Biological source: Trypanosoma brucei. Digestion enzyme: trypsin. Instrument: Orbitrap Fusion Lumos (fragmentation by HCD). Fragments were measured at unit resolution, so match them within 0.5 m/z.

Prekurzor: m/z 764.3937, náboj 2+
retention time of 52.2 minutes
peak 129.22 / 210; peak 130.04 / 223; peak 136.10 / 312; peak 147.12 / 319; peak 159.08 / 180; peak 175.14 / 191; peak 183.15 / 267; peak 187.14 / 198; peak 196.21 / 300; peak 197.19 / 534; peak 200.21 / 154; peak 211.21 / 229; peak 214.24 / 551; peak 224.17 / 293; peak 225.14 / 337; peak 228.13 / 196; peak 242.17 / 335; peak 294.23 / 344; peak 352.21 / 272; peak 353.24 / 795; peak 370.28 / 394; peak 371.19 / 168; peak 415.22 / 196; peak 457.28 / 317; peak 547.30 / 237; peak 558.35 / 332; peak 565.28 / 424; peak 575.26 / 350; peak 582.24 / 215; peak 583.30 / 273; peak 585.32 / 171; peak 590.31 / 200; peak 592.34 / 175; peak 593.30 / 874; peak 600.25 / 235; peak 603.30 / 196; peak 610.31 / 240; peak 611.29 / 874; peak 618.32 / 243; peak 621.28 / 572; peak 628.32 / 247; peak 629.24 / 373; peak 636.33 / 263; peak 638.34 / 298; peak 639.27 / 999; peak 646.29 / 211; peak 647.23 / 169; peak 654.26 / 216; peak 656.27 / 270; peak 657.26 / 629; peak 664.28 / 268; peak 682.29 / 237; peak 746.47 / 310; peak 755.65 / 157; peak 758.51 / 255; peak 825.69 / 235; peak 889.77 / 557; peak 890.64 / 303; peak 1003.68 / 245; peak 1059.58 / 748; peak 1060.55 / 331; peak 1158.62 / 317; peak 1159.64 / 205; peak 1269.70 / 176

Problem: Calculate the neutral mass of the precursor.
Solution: 1526.773 Da, the result of (m/z minus 1.00728) times 2.

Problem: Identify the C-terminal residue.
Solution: Lysine, written K.

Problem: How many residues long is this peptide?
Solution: A total of 13 residues.

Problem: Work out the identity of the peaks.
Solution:
y1	147.12
y2	294.23
y3	457.28
y4	558.35
y6	758.51
y9	1059.58
y10	1158.62
b2	242.17
b3	370.28
y1-H2O	129.22
y1-NH3	130.04
y11-NH3	1269.70
b2-H2O	224.17
b2-NH3	225.14
b3-H2O	352.21
b3-NH3	353.24
b6-NH3	638.34
a2	214.24
prec-H2O 2+	755.65
Y immonium	136.10
y9 isotope	1060.55
y10 isotope	1159.64

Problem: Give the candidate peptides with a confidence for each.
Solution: QLQVGEDSLTYFK [99%]

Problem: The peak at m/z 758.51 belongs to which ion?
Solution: The m/z 758.51 peak is y6, meaning the last 6 residues (SLTYFK), charge 1+.

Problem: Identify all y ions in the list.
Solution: y1, y2, y3, y4, y6, y9 and y10.

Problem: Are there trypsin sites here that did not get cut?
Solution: The peptide contains none.